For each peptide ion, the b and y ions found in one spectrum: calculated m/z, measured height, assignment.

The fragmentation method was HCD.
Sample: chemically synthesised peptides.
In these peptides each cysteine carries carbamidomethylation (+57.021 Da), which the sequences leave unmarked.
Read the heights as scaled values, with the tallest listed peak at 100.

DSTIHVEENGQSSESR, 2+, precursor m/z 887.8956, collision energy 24
#1 (262.151 11) [y2]
#2 (304.114 10) [b3]
#3 (417.198 9) [b4]
#4 (554.257 35) [b5]
#5 (653.325 37) [b6]
#6 (679.800 100) [y12^2]
#7 (736.342 14) [y13^2]
#8 (750.338 9) [y7]
#9 (782.368 15) [b7]
#10 (786.866 11) [y14^2]
#11 (830.382 32) [y15^2]
#12 (864.381 19) [y8]
#13 (911.411 7) [b8]
#14 (993.423 16) [y9]
#15 (1122.466 62) [y10]
#16 (1210.533 8) [b11]
#17 (1221.534 43) [y11]
#18 (1358.593 41) [y12]
#19 (1513.640 6) [b14]

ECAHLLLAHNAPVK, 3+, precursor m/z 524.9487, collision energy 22
#1 (147.113 43) [y1]
#2 (246.181 2) [y2]
#3 (290.081 27) [b2]
#4 (306.134 2) [b5^2]
#5 (333.190 45) [y6^2]
#6 (343.234 8) [y3]
#7 (361.118 4) [b3]
#8 (362.676 3) [b6^2]
#9 (368.709 20) [y7^2]
#10 (414.271 9) [y4]
#11 (419.218 9) [b7^2]
#12 (425.251 17) [y8^2]
#13 (454.737 6) [b8^2]
#14 (481.793 20) [y9^2]
#15 (498.177 7) [b4]
#16 (523.266 15) [b9^2]
#17 (528.314 44) [y5]
#18 (538.335 29) [y10^2]
#19 (580.287 10) [b10^2]
#20 (606.864 37) [y11^2]
#21 (611.261 8) [b5]
#22 (615.806 34) [b11^2]
#23 (642.383 100) [y12^2]
#24 (664.332 12) [b12^2]
#25 (665.373 32) [y6]
#26 (713.867 54) [b13^2]
#27 (722.398 14) [y13^2]
#28 (724.345 11) [b6]
#29 (736.410 24) [y7]
#30 (837.429 11) [b7]
#31 (849.494 10) [y8]
#32 (908.466 12) [b8]

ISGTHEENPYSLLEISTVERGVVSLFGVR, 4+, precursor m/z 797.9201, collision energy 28
#1 (175.119 6) [y1]
#2 (201.123 6) [b2]
#3 (331.209 3) [y3]
#4 (434.693 4) [b8^2]
#5 (478.277 7) [y4]
#6 (483.220 8) [b9^2]
#7 (545.330 4) [y10^2]
#8 (564.751 4) [b10^2]
#9 (591.361 2) [y5]
#10 (608.267 11) [b11^2]
#11 (609.851 3) [y11^2]
#12 (659.385 7) [y12^2]
#13 (664.810 8) [b12^2]
#14 (678.393 7) [y6]
#15 (709.909 19) [y13^2]
#16 (721.352 2) [b13^2]
#17 (753.425 46) [y14^2]
#18 (777.462 5) [y7]
#19 (785.873 6) [b14^2]
#20 (809.967 54) [y15^2]
#21 (842.415 2) [b15^2]
#22 (868.380 32) [b8]
#23 (874.489 100) [y16^2]
#24 (931.031 49) [y17^2]
#25 (933.552 2) [y9]
#26 (987.573 18) [y18^2]
#27 (1031.089 53) [y19^2]
#28 (1128.496 5) [b10]
#29 (1157.072 3) [b21^2]
#30 (1215.528 3) [b11]
#31 (1299.656 2) [b24^2]
#32 (1328.612 4) [b12]
#33 (1441.696 3) [b13]